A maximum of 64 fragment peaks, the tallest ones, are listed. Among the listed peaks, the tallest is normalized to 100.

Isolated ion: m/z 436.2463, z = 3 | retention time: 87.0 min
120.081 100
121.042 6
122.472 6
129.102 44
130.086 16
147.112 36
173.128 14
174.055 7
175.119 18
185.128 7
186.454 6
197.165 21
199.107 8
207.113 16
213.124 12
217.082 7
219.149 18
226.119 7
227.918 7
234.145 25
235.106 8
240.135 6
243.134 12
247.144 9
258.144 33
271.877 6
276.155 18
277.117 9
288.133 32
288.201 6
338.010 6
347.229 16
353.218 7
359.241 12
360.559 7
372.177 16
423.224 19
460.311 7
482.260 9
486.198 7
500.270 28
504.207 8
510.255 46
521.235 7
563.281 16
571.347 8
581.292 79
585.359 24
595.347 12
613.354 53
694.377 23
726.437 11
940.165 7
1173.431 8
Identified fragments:
147.11	y1 +K
276.16	y2 +E
423.22	y3 +F
510.26	y4 +S
581.29	y5 +A
694.38	y6 +L
500.27	b4
613.35	b5 +L
726.44	b6 +L
129.10	y1-H2O
130.09	y1-NH3
258.14	y2-H2O
563.28	y5-H2O
353.22	b3-H2O
482.26	b4-H2O
595.35	b5-H2O
585.36	a5
185.13	int LA
207.11	int SF-CO
235.11	int SF
243.13	int LE
277.12	int FE
372.18	int LEE
120.08	Imm-F
Best hit: KLEELLASFEK
Confidence: 0.99
Chemical formula: C60H99N13O19; Error: -0.7 ppm; Intensity explained: 67%; Cleavages seen: 7 of 10; Neutral mass: 1305.717 Da

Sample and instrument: Material from Marchantia polymorpha was analysed. Proteolytic enzyme: trypsin. MS instrument: Orbitrap Exploris 480 | fragmentation: HCD.